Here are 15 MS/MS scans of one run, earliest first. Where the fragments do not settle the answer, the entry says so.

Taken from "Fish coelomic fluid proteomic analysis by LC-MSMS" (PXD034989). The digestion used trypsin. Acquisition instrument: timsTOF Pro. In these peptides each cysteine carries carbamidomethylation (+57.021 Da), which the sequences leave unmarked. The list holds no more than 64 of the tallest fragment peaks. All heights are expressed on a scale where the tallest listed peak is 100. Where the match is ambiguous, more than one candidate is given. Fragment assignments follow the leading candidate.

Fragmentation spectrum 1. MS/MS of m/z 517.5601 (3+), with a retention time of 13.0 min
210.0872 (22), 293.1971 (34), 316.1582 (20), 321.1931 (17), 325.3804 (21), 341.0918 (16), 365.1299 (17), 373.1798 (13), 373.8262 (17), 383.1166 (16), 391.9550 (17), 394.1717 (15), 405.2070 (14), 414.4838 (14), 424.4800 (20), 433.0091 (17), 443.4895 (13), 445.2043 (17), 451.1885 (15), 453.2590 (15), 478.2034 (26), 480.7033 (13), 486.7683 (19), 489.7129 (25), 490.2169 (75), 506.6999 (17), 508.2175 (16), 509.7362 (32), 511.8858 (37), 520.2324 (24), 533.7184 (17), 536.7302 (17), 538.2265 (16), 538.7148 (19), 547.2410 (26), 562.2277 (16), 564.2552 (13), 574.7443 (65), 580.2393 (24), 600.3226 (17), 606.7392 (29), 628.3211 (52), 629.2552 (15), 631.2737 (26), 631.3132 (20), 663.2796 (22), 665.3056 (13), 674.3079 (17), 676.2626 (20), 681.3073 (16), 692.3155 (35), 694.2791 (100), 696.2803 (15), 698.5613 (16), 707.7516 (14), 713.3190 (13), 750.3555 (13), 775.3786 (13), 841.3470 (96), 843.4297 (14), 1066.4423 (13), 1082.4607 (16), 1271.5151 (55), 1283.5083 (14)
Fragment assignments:
- y7+, 694.2791
- y8+, 841.3470
- y11-CH4SO++, 574.7443
- parent-NH3+++, 511.8858
- b6-H2O+, 692.3155
- y11++, 606.7392
- y9++, 489.7129
- y5+, 580.2393
- y12++, 663.2796
- y7-H2O+, 676.2626
- b3-H2O+, 321.1931
- b10-H2O+, 1082.4607
- y5-H2O+, 562.2277
- y4+, 451.1885
- y3+, 394.1717
- y9-H2O++, 480.7033
Sequence: QPIM(ox)SHFGGEGCSK
P(correct): 99%
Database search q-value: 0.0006; Observed mass: 1549.658 Da; Residues whose order the peaks leave open: Q1-P2, M4-S5, C12-K14

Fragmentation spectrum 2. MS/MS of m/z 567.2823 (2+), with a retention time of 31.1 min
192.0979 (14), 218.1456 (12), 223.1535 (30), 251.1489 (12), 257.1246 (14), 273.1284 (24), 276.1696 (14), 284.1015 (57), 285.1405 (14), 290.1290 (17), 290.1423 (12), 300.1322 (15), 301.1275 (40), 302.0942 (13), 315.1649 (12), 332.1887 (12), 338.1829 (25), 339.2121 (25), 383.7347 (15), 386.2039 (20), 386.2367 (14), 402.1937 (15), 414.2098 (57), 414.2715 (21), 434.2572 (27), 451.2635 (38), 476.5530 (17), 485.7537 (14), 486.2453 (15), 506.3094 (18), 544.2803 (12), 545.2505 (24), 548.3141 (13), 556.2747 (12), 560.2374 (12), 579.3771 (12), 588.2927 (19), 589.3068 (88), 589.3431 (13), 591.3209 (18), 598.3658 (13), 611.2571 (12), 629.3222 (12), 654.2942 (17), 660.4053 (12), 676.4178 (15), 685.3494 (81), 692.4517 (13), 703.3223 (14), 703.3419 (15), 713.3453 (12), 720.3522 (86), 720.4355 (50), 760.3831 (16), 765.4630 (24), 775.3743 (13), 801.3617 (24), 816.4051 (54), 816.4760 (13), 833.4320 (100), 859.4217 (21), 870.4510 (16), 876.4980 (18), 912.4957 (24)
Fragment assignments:
- y7+, 833.4320
- y5+, 589.3068
- y6+, 720.3522
- b3+, 414.2098
- y7-NH3+, 816.4051
- b2+, 301.1275
- b4++, 273.1284
- b4+, 545.2505
- y4-NH3+, 386.2039
- y8++, 485.7537
- y6-NH3+, 703.3223
- internal AGQ, 257.1246
- y3+, 332.1887
- y3-NH3+, 315.1649
Sequence: YHIMWAGQK
P(correct): 99%
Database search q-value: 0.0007; Observed mass: 1132.550 Da; Residues whose order the peaks leave open: W5-A6, G7-K9

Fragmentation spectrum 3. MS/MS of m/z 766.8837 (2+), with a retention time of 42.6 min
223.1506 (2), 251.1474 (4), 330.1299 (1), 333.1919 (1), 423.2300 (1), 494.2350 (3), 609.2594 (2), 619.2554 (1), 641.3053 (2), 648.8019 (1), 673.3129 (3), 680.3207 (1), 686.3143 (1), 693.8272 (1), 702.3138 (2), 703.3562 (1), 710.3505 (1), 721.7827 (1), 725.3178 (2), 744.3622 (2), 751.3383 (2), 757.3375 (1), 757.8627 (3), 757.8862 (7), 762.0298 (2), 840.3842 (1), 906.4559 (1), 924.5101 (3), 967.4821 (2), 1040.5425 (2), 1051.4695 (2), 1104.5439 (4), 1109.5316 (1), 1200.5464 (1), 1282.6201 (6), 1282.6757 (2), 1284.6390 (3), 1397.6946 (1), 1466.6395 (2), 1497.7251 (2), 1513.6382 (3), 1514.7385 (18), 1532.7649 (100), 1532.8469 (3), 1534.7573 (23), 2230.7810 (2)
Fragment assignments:
- parent+, 1532.7649
- parent-H2O++, 757.8862
- y11+, 1282.6201
- b2+, 251.1474
- b4+, 494.2350
- y8+, 924.5101
- a2+, 223.1506
- b5+, 609.2594
- y3+, 423.2300
Sequence: HLNEDTTSLVFTR
P(correct): 90%
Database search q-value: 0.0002; Observed mass: 1531.753 Da; Residues whose order the peaks leave open: H1-L2, N3-E4, T6-V10, F11-R13

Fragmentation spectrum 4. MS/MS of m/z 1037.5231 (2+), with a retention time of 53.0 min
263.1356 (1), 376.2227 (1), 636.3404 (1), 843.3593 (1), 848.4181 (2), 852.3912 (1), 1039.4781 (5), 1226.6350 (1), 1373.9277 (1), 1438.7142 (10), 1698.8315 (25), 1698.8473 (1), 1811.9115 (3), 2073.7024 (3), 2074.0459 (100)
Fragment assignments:
- parent+, 2074.0459
- y15+, 1698.8315
- y13+, 1438.7142
- y16+, 1811.9115
- b7+, 848.4181
- b3+, 376.2227
- b5+, 636.3404
- b2+, 263.1356
- y11+, 1226.6350
Sequence: YVIPYPDGPTDQKNEPLK
P(correct): 60%
Observed mass: 2073.032 Da

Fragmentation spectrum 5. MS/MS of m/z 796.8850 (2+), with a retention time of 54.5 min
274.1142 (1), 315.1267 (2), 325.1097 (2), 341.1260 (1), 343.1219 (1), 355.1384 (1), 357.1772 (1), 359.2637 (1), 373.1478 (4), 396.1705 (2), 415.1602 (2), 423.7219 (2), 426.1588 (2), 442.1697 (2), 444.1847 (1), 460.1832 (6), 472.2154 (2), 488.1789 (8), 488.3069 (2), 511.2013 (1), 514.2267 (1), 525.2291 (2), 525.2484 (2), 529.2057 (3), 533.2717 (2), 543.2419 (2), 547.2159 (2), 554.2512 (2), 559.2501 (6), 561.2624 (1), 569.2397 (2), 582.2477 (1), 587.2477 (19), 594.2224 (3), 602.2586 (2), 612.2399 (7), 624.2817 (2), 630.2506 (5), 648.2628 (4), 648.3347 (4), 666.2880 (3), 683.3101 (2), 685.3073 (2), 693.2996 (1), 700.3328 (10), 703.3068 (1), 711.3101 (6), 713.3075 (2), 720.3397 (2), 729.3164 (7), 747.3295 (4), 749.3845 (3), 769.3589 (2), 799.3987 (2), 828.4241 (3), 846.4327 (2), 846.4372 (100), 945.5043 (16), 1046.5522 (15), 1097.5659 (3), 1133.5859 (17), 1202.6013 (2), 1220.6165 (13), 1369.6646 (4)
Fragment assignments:
- y7+, 846.4372
- internal PTCEV, 587.2477
- y10+, 1133.5859
- y8+, 945.5043
- y9+, 1046.5522
- y11+, 1220.6165
- internal PTCEVI, 700.3328
- internal PTCE, 488.1789
- b7-H2O+, 729.3164
- b4+, 460.1832
- b6-H2O+, 630.2506
- y5+, 648.3347
- b7+, 747.3295
- b6+, 648.2628
- b3+, 373.1478
- y6+, 749.3845
- y7-H2O+, 828.4241
- b5-H2O+, 529.2057
- b4-H2O+, 442.1697
- y4+, 488.3069
- y11-H2O+, 1202.6013
- b5+, 547.2159
- y7++, 423.7219
- y3+, 359.2637
- b3-H2O+, 355.1384
Sequence: GEWSSTVPTCEVIK
P(correct): 99%
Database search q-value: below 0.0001; Observed mass: 1591.755 Da; Residues whose order the peaks leave open: G1-W3, V12-K14

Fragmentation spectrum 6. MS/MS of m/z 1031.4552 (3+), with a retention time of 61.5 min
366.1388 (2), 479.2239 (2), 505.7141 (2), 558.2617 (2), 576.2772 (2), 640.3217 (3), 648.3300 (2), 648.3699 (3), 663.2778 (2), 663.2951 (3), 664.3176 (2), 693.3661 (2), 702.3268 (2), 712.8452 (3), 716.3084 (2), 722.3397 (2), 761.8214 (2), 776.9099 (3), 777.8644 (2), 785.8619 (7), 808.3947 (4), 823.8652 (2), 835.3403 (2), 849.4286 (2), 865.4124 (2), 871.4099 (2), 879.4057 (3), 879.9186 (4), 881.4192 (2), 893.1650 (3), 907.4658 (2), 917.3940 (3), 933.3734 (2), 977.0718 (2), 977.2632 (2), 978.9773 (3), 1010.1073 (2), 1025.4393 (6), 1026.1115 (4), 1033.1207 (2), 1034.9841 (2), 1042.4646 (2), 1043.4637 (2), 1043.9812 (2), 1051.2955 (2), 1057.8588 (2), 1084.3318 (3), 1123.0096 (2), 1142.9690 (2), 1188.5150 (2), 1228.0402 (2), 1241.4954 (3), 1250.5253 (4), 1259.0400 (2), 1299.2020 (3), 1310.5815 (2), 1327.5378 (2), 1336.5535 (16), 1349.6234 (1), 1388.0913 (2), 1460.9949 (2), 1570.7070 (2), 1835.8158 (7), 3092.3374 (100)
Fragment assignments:
- parent+, 3092.3374
- y12+, 1336.5535
- b15-H2O+, 1835.8158
- b13++, 785.8619
- parent-H2O+++, 1025.4393
- b21-NH3++, 1250.5253
- b6+, 808.3947
- y5+, 576.2772
- parent-CH4SO+++, 1010.1073
- b5+, 693.3661
- b13+, 1570.7070
- y4+, 479.2239
- y13++, 761.8214
- y20++, 1142.9690
- y14++, 835.3403
- b17++, 1042.4646
- y5-H2O+, 558.2617
- b21++, 1259.0400
- y7-H2O+, 702.3268
Sequence: YRYPLDSQATVEM(ox)WPTECEGSPACTK
P(correct): 90%
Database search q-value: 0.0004; Observed mass: 3091.344 Da; Residues whose order the peaks leave open: Y1-L5, S7-E12, P15-E17, C18-S21, A23-K26

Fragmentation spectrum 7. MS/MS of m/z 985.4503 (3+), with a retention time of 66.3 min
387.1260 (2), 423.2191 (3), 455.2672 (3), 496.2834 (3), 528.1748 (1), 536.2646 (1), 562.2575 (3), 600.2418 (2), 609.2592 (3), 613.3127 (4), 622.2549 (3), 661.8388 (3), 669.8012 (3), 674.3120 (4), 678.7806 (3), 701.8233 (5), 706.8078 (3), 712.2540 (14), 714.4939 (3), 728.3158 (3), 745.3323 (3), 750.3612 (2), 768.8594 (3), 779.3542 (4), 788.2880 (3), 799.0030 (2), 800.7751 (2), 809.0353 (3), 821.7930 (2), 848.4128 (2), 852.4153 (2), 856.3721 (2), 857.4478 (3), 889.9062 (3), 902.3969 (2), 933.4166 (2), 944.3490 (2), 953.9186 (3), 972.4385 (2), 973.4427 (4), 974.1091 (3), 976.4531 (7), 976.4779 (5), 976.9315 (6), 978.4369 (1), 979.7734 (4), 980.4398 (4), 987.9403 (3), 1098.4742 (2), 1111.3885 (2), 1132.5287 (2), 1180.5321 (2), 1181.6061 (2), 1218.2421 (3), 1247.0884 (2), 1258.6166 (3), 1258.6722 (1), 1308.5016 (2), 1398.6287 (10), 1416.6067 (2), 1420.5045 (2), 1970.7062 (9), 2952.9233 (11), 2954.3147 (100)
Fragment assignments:
- parent+, 2954.3147
- y9+, 976.4531
- parent-NH3+++, 979.7734
- b11++, 622.2549
- b14-H2O++, 768.8594
- y10++, 562.2575
- b13++, 728.3158
- b12++, 678.7806
- y11+, 1180.5321
- y14++, 750.3612
Sequence: ECSSEELDHGVLVVGYGFEGEDVDGKK
P(correct): 60%
Observed mass: 2953.329 Da

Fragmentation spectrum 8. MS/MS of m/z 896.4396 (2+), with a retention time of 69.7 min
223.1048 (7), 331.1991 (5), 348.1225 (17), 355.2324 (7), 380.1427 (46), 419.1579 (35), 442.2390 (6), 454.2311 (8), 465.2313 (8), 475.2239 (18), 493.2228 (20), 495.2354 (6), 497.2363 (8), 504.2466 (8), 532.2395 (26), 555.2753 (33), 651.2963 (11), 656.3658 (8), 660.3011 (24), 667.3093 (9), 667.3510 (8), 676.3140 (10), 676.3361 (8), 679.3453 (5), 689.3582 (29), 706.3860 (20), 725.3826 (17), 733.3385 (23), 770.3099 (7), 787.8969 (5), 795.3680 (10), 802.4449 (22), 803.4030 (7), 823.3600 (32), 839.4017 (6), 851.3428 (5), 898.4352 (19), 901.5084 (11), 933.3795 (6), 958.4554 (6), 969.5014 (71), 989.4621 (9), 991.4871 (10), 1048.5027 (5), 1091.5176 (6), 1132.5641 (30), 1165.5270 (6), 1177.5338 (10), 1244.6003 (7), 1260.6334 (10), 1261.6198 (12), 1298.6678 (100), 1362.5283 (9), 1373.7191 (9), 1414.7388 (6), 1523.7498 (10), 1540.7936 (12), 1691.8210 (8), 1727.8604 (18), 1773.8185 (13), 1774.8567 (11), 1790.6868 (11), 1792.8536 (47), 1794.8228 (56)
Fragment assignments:
- y9+, 969.5014
- b4+, 419.1579
- y5+, 555.2753
- b7+, 823.3600
- y10+, 1132.5641
- b5+, 532.2395
- b6+, 660.3011
- y7+, 725.3826
- b3+, 348.1225
- y11+, 1260.6334
- a7+, 795.3680
- y12+, 1373.7191
- a5+, 504.2466
- internal ITSY, 465.2313
- y4+, 454.2311
Sequence: AM(ox)EAIQYPFGITSYGK
P(correct): 99%
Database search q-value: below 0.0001; Observed mass: 1790.865 Da; Residues whose order the peaks leave open: A1-E3, P8-F9, G10-I11, S13-K16

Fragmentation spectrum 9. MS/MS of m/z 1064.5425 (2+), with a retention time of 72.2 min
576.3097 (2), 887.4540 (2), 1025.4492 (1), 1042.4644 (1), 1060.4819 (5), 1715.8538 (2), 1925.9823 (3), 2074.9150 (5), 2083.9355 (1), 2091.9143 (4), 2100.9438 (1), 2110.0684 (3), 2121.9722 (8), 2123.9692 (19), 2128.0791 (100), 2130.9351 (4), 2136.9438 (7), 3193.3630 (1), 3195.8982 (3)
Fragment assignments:
- parent+, 2128.0791
- y17+, 1925.9823
- y8+, 887.4540
- y15+, 1715.8538
- y5+, 576.3097
Sequence: TTPITIGFHCLPVDSNLSR
P(correct): 60%
Observed mass: 2127.070 Da

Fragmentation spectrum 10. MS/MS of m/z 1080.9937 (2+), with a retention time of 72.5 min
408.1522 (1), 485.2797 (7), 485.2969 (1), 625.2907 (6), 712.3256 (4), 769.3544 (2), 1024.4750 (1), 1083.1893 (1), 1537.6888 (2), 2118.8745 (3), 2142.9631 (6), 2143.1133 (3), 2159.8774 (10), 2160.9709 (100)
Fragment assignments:
- parent+, 2160.9709
- y4+, 485.2797
- b6+, 625.2907
- b7+, 712.3256
- b8+, 769.3544
Sequence: NPDNAISGPWCFTTDPNVR
P(correct): 60%
Observed mass: 2159.973 Da

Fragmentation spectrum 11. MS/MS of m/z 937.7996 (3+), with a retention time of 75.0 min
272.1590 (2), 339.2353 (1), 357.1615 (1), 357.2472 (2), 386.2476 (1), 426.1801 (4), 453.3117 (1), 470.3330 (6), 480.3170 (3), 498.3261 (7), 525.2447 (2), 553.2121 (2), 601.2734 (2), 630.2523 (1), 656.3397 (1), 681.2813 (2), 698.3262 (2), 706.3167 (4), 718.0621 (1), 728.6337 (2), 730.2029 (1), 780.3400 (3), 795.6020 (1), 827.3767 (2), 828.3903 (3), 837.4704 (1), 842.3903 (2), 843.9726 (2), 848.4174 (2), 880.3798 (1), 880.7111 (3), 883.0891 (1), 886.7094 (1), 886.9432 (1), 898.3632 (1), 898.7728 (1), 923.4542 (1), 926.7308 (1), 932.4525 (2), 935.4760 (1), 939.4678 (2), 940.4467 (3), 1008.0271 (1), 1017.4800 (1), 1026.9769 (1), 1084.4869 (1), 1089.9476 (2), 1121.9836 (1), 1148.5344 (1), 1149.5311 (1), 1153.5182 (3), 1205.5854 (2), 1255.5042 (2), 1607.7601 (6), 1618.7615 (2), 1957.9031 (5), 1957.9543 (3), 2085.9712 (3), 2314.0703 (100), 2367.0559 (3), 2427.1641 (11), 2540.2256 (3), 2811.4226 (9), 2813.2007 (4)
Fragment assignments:
- y20+, 2314.0703
- y21+, 2427.1641
- b5+, 498.3261
- a5+, 470.3330
- y17+, 1957.9031
- internal PMQSVY, 706.3167
- y18+, 2085.9712
- b5-H2O+, 480.3170
- y22+, 2540.2256
- y6+, 780.3400
- y9+, 1153.5182
- y21-NH3++, 1205.5854
- y4+, 553.2121
- b3+, 272.1590
- y20-H2O++, 1148.5344
- b19-NH3++, 1008.0271
Sequence: IGTLLPMQSVYPGITSHVHVQMCDK
P(correct): 90%
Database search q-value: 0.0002; Observed mass: 2810.377 Da; Residues whose order the peaks leave open: I1-T3, P6-M7, S9-S16, H17-H19, V20-Q21, M22-K25

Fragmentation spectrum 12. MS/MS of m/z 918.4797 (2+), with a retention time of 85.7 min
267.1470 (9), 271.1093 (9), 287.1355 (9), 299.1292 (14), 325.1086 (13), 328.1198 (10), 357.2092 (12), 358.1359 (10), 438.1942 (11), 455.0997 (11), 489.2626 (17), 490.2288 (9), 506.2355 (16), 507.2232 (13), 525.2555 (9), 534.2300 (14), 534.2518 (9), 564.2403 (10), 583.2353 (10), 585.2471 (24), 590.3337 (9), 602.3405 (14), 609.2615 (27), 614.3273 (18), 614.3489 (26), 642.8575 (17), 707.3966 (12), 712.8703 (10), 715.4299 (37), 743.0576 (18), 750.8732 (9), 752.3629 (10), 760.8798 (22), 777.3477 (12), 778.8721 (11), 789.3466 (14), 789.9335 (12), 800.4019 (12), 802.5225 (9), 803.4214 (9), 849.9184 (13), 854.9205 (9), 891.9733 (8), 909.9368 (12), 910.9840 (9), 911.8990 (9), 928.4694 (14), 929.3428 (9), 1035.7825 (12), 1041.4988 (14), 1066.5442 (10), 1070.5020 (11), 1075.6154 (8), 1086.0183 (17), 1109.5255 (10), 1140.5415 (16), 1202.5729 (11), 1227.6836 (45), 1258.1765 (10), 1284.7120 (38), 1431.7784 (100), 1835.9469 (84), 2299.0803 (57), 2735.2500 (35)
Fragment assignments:
- y14+, 1431.7784
- parent+, 1835.9469
- y12+, 1227.6836
- y13+, 1284.7120
- y6+, 715.4299
- b6+, 609.2615
- y12++, 614.3489
- y4+, 489.2626
- y13++, 642.8575
- y5+, 602.3405
- b5-H2O+, 534.2300
- y3-NH3+, 357.2092
- y15++, 789.9335
- y14-H2O++, 707.3966
Sequence: GEAFFGPGSGTILLDNLK
P(correct): 90%
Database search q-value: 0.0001; Observed mass: 1834.945 Da; Residues whose order the peaks leave open: G1-A3, P7-I12, D15-K18

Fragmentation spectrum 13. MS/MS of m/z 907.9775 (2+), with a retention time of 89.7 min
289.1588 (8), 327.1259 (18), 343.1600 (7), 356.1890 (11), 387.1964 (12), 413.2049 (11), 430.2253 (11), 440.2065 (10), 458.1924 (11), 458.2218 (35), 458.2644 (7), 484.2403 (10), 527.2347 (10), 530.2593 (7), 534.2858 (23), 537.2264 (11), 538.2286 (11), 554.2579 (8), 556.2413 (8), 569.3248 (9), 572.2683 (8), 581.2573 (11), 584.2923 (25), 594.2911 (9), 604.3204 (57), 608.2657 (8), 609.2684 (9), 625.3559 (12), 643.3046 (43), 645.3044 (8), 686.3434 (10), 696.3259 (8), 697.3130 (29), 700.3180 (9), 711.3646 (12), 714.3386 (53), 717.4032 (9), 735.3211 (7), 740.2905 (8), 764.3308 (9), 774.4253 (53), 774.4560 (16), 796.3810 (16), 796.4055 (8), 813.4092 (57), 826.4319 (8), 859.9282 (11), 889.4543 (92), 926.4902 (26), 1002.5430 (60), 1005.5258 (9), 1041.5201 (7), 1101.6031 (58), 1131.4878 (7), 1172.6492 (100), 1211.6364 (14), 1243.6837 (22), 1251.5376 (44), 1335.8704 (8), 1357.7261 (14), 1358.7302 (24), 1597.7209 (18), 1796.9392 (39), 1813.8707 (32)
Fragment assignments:
- y11+, 1172.6492
- y8+, 889.4543
- y9+, 1002.5430
- y10+, 1101.6031
- b9+, 813.4092
- y5+, 604.3204
- y7+, 774.4253
- b8+, 714.3386
- b7+, 643.3046
- b5+, 458.2218
- b8-NH3+, 697.3130
- b10+, 926.4902
- y12+, 1243.6837
- b4-H2O+, 327.1259
- b9-NH3+, 796.3810
- b13+, 1211.6364
- y13+, 1357.7261
- b5-H2O+, 440.2065
- a8+, 686.3434
- y6+, 717.4032
- y2+, 289.1588
- b6+, 572.2683
- b6-H2O+, 554.2579
- b8-H2O+, 696.3259
- b11+, 1041.5201
- internal DIN, 343.1600
Sequence: GATDINAAVLDGIAMLNR
P(correct): 99%
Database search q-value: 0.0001; Observed mass: 1813.940 Da; Residues whose order the peaks leave open: G1-I5, A14-L16, N17-R18

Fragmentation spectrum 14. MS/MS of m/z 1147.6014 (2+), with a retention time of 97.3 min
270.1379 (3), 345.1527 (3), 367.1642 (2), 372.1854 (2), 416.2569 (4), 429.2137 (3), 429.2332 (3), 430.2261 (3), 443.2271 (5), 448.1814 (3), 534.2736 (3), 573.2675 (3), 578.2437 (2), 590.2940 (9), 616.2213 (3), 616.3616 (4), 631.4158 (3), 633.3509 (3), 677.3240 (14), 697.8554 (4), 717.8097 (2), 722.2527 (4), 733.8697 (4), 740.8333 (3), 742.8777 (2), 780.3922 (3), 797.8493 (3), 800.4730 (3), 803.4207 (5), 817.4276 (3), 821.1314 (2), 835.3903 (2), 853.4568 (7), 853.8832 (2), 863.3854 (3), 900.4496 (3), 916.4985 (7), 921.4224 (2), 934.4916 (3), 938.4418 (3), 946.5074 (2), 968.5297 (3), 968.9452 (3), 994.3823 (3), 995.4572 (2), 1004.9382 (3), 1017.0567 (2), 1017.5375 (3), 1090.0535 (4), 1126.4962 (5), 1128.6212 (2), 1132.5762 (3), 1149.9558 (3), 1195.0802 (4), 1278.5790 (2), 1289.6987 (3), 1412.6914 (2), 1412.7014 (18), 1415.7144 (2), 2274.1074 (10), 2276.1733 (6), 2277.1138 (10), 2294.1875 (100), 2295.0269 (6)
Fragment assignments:
- parent+, 2294.1875
- b7+, 677.3240
- b6+, 590.2940
- y9+, 916.4985
- y8+, 803.4207
- b5+, 443.2271
- y4+, 416.2569
- b6-NH3+, 573.2675
- b4+, 372.1854
Sequence: GSNLAFSPYGVATILGMAQLGAR
P(correct): 90%
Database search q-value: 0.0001; Observed mass: 2293.188 Da; Residues whose order the peaks leave open: G1-L4, P8-I14, G16-Q19, L20-R23

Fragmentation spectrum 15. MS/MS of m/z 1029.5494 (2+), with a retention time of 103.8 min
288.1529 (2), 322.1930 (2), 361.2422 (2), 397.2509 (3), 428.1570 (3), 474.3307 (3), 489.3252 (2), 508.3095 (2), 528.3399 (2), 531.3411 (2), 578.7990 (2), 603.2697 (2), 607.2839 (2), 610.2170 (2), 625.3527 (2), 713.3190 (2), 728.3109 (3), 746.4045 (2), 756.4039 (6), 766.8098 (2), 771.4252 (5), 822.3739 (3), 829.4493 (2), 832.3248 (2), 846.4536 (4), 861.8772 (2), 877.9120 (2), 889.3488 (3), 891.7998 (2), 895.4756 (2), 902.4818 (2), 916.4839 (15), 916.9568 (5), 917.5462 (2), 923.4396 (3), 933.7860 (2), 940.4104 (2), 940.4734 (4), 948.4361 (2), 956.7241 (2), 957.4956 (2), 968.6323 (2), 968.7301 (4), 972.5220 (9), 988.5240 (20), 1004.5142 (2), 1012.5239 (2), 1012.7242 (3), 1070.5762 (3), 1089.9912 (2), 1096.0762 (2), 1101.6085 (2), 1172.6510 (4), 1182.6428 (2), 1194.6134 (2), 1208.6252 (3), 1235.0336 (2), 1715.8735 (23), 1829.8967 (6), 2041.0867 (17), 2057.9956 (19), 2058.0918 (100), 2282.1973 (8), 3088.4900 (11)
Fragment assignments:
- parent+, 2058.0918
- y9+, 988.5240
- y17++, 916.4839
- b7+, 771.4252
- b9-NH3+, 940.4734
- y7+, 846.4536
- y11+, 1172.6510
- y4+, 474.3307
- b10+, 1070.5762
- b6-NH3+, 625.3527
- y10+, 1101.6085
- b9+, 957.4956
- y3+, 361.2422
- b5+, 528.3399
- b12-H2O+, 1194.6134
Sequence: LLSLTNEDALAANEELTIK
P(correct): 99%
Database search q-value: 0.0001; Observed mass: 2057.084 Da; Residues whose order the peaks leave open: S3-T5, N6-E7, N13-E15, T17-K19